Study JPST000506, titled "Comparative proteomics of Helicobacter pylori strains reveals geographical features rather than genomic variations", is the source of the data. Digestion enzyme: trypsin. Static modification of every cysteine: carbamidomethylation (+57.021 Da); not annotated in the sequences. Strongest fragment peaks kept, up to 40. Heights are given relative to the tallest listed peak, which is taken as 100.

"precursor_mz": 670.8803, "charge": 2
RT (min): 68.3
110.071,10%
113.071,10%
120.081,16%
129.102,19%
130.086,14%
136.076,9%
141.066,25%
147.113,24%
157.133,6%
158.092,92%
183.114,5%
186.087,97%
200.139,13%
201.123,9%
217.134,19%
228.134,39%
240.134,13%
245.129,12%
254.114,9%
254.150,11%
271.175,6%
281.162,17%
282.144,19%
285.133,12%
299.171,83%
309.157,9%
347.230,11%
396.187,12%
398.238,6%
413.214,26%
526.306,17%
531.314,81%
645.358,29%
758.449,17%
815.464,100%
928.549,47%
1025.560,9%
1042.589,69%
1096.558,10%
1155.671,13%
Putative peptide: NALNLGLNPSSIK
Match confidence: 99%
Modifications: none
Cleavages seen: 9 of 12
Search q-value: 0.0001
Neutral mass: 1339.746 Da
Stretches of unproven order: N1-A2, P9-S10, S11-I12
Peak annotations: y1-H2O = 129.102, y1-NH3 = 130.086, y1 = 147.113, a2 = 158.092, int(SI-H2O) = 183.114, b2 = 186.087, int(LN-CO) = 200.139, int(SI) = 201.123, int(LN) = 228.134, a3 = 271.175, b3-H2O = 281.162, b3-NH3 = 282.144, b3 = 299.171, y3 = 347.230, b4-NH3 = 396.187, int(LNLG) = 398.238, b4 = 413.214, y5 = 531.314, y6 = 645.358, y7 = 758.449, y8 = 815.464, y9 = 928.549, y10-NH3 = 1025.560, y10 = 1042.589, y11 = 1155.671